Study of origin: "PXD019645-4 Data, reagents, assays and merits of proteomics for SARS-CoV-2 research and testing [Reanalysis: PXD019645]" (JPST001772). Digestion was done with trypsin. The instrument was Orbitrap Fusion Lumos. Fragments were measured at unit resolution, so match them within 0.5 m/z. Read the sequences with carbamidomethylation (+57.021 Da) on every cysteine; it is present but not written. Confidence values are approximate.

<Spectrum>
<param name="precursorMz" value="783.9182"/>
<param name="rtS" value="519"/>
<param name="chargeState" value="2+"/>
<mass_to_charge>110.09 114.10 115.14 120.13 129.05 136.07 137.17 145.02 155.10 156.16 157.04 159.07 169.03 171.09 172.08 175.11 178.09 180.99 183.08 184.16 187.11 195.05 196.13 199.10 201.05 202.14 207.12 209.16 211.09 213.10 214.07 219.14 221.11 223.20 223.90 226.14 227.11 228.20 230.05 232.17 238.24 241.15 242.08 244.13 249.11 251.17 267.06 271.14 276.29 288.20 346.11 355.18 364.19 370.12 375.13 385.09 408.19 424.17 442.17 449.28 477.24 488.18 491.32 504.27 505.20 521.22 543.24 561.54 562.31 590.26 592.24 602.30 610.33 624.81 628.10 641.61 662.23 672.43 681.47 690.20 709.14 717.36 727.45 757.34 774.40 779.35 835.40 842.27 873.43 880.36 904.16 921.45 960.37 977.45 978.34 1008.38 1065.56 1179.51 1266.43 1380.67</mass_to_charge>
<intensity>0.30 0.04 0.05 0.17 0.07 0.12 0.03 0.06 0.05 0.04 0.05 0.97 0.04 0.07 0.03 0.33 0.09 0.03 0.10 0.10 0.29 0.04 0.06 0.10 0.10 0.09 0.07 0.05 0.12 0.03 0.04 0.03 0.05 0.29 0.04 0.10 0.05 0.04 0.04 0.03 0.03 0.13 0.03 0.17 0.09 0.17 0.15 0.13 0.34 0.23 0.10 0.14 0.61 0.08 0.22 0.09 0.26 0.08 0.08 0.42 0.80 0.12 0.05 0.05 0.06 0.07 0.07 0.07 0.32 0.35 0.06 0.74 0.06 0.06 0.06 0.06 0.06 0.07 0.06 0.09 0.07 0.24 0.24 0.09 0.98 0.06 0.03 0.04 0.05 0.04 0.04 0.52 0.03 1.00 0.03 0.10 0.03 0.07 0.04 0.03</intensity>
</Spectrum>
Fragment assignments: y_8 = 977.45, b_4 = 477.24, a_4 = 449.28, b_5 = 590.26, y_1 = 175.11, a_5 = 562.31, H immonium = 110.09, b_7^2 = 408.19, y_12^2 = 727.45, y_2 = 288.20, y_2-NH3 = 271.14, b_2 = 211.09, y_4 = 488.18, Y immonium = 136.07, a_2 = 183.08, y_1-H2O = 157.04, y_7 = 880.36, y_8 M+1 = 978.34
Top hit: IPEHIPQYTAELR
Match confidence: 99%
PTMs: none
Calculated mass: 1565.8202 Da
Intensity explained: 33%
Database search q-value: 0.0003
Measured neutral mass: 1565.822 Da
Order not fixed by the main ion series: E3-H4, Y8-T9, A10-E11